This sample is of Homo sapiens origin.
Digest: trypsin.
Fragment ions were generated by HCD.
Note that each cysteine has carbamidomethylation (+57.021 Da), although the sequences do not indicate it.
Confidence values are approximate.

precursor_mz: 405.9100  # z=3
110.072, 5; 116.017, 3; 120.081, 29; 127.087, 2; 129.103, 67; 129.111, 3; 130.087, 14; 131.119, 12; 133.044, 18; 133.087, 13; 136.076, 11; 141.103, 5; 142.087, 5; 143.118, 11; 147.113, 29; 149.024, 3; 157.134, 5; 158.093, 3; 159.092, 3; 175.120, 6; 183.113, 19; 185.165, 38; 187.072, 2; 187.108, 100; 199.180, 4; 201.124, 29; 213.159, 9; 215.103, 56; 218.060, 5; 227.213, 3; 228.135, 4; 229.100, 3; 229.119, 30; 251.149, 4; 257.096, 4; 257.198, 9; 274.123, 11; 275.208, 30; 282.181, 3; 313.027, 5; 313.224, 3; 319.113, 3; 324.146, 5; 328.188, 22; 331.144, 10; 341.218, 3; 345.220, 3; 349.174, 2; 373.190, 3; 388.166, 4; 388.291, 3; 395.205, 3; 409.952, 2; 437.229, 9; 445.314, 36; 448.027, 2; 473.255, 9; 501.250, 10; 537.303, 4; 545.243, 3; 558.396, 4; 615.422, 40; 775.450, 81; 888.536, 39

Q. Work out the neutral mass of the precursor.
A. In daltons, 1214.708, from (m/z − 1.00728) × 3.

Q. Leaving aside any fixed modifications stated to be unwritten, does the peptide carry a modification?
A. None.

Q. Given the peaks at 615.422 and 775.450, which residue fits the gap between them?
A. Gap 160.028: cysteine (C) with carbamidomethylation, residue mass 160.031.

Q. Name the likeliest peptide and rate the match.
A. IDVLCGIGIKK
How sure: 0.99
Next best: nothing close

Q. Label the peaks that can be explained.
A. y1 at 147.113, y2 at 275.208, y3 at 388.291, y4 at 445.314, y5 at 558.396, y6 at 615.422, y7 at 775.450, y8 at 888.536, b2 at 229.119, b3 at 328.188, y1-H2O at 129.103, y1-NH3 at 130.087, y2-H2O at 257.198, a2 at 201.124, int. GIG at 228.135, int. LCG at 331.144, int. GIGI at 341.218, int. VLC at 373.190, int. CGIG at 388.166, immonium C(cam) at 133.044